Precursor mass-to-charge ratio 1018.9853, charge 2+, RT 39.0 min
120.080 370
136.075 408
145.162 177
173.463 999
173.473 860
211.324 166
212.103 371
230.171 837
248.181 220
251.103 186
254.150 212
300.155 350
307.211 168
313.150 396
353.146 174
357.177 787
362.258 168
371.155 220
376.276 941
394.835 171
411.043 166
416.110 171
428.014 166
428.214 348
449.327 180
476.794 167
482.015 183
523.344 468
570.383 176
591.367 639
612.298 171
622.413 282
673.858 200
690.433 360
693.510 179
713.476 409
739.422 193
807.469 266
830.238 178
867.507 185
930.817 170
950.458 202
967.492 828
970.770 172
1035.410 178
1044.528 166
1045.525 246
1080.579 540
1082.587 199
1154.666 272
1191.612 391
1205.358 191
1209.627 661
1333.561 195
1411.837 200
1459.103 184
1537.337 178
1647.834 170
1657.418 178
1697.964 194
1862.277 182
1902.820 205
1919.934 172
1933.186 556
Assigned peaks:
376.28: y1 +K[+229.1629]
523.34: y2 +F
622.41: y3 +V
1191.61: y7
300.16: b3 +[+42.0106]-GSI
357.18: b4 +G
428.21: b5 +A
1919.93: y15-H2O
120.08: imm F
230.17: tag ion
Likeliest peptide: [+42.0106]-GSIGAASMEFC[+57.0215]FDVFK[+229.1629], 99%
Monoisotopic mass: 2035.9586 Da | Precursor mass error: -1.3 ppm | Explained intensity: 25% | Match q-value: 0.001 | From protein: Ovalbumin (SERPINB14, P01012) | Position in protein: 2-17 | Observed mass: 2035.956 Da | Order not fixed by the main ion series: G1-I3, A6-E9, F10-D13

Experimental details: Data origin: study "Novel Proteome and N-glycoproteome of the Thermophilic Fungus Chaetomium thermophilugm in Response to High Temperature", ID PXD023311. Sample organism: Thermochaetoides thermophila. Recorded for this sample: strain: CGMCC 3.17990; material: mycelium; medium: CCM medium; time: 3 days growth; temperature: 30, 50 and 55 °C mixed in one TMT set; fraction: 1. Digestion: trypsin. MS/MS on Q Exactive Plus, fragmentation by HCD.